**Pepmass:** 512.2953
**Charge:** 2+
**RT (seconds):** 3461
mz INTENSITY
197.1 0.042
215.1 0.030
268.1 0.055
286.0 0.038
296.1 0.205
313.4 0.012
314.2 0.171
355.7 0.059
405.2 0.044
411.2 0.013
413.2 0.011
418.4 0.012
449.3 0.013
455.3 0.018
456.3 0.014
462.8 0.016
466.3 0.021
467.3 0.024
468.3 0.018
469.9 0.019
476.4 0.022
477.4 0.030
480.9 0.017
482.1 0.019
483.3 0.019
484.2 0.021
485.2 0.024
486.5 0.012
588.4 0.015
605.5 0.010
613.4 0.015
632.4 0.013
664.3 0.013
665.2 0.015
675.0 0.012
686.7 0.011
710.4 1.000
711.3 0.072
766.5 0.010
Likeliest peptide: [+42.0106]-ATVPLPVER
Confidence in the match: confident, 99%
Elemental formula: C46H78N12O14
Calculated monoisotopic mass: 1022.5760 Da
Precursor error: +0.0 ppm
Share of listed intensity explained: 74%
Protein match: Delta-1-pyrroline-5-carboxylate synthase (TCDM_02659, V5B5L8)
Location: 2-10
Organism: Trypanosoma cruzi
Order taken from the database: A1-T2, P4-R9
Ion assignments: {"b2-H2O": 197.1, "b2": 215.1, "b3-H2O": 296.1, "b3": 314.2, "y6^2": 355.7, "y7^2": 405.2, "y6": 710.4, "y6 iso1": 711.3}

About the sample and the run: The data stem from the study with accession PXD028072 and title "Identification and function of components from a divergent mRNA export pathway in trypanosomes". The sample under study is from Trypanosoma cruzi Dm28c. Recorded for this sample: strain: Dm28c; genotype: wild type. Cleavage enzyme: trypsin. Data acquired on LTQ Orbitrap XL ETD. Fragment masses are of low resolution, good to about 0.5 m/z.